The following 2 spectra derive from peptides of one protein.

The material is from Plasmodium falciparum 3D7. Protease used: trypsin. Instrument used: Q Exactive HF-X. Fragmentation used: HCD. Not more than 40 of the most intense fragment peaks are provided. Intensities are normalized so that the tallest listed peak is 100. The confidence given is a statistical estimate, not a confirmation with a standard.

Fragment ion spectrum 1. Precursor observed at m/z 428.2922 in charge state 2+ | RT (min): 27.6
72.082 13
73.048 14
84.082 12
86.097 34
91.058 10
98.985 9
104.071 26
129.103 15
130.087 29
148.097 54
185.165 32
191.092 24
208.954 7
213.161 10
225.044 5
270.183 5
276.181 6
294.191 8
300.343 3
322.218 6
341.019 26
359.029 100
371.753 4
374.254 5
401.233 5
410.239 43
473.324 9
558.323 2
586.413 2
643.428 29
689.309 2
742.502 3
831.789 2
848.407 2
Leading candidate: LVGIVAKR
Assignment confidence: firm, 99%
Peak labels:
imm L/I 86.10
a2 185.17
y6 643.43
imm V 72.08
imm K-NH3 84.08
b2 213.16
y4 473.32
y6^2+ 322.22
b3 270.18
y3 374.25
y7^2+ 371.75
y7 742.50
y5 586.41

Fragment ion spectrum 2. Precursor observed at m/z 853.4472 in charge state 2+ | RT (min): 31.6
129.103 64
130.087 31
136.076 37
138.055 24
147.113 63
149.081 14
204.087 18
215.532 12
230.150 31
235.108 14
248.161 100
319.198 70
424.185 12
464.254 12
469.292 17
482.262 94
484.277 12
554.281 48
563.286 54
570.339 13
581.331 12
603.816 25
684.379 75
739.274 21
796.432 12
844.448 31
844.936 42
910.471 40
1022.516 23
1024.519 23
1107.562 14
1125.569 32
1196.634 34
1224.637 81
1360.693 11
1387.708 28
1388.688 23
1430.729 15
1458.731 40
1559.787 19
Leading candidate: RQAITNPENTVYATK
Assignment confidence: firm, 99%
Peak labels:
y2 248.16
y4 482.26
b11 1224.64
b6 684.38
y3 319.20
y1-H2O 129.10
y1 147.11
b10^2+ 563.29
b10-H2O^2+ 554.28
p-NH3^2+ 844.94
b8 910.47
b13 1458.73
imm Y 136.08
a11 1196.63
b10 1125.57
y2-H2O 230.15
p-H2O^2+ 844.45
y1-NH3 130.09
b12 1387.71
b11-H2O^2+ 603.82
b9 1024.52
y9 1022.52
b14 1559.79
b4 469.29
int. YA 235.11
b10-H2O 1107.56
b5 570.34
y5 581.33
y4-H2O 464.25

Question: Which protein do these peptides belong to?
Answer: Heat shock protein 70 (PF3D7_1134000, Q8II24).

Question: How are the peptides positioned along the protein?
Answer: LVGIVAKR (88-95), RQAITNPENTVYATK (95-109).

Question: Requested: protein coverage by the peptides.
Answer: That is 22 of 663 residues, so 3%.